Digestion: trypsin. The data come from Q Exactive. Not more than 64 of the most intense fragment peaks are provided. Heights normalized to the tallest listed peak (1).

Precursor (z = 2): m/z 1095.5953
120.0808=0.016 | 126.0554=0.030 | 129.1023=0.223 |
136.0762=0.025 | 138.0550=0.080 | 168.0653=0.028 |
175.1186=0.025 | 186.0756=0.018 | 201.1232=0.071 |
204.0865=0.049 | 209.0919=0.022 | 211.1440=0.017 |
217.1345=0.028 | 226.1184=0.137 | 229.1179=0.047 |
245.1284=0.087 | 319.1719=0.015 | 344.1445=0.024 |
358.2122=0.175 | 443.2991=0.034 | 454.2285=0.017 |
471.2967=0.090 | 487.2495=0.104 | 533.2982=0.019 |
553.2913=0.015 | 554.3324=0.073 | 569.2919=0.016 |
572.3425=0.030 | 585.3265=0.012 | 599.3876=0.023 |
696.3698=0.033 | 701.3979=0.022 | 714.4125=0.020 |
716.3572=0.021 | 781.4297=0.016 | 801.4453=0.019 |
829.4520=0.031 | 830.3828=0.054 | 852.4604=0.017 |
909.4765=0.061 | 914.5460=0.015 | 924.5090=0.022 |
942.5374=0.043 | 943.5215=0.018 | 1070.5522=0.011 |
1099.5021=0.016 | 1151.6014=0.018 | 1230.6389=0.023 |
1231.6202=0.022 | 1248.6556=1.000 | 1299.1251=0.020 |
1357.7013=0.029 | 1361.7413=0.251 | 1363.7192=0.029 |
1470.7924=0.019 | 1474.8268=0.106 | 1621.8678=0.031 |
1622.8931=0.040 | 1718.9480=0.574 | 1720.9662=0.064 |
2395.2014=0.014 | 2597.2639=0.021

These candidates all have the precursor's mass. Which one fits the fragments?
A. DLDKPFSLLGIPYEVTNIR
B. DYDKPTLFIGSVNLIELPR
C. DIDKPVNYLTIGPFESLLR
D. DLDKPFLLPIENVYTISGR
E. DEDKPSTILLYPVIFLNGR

Selected: D, DLDKPFLLPIENVYTISGR. Matched b and y ions per candidate: 8 for A, 1 for B, 6 for C, 16 for D and 1 for E.

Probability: 99%
Fragment annotation: [(120.0808, "imm(F)"), (136.0762, "imm(Y)"), (175.1186, "y1"), (201.1232, "a2"), (211.1440, "internal LP"), (217.1345, "internal PF-CO"), (229.1179, "b2"), (245.1284, "internal PF"), (319.1719, "y3"), (344.1445, "b3"), (358.2122, "internal PFL"), (454.2285, "b4-H2O"), (471.2967, "internal PFLL"), (533.2982, "y5"), (569.2919, "b5"), (696.3698, "y6"), (716.3572, "b6"), (801.4453, "a7"), (829.4520, "b7"), (909.4765, "y8"), (924.5090, "b8-H2O"), (942.5374, "b8"), (1151.6014, "y10"), (1230.6389, "y11-H2O"), (1231.6202, "y11-NH3"), (1248.6556, "y11"), (1361.7413, "y12"), (1474.8268, "y13"), (1718.9480, "y15")]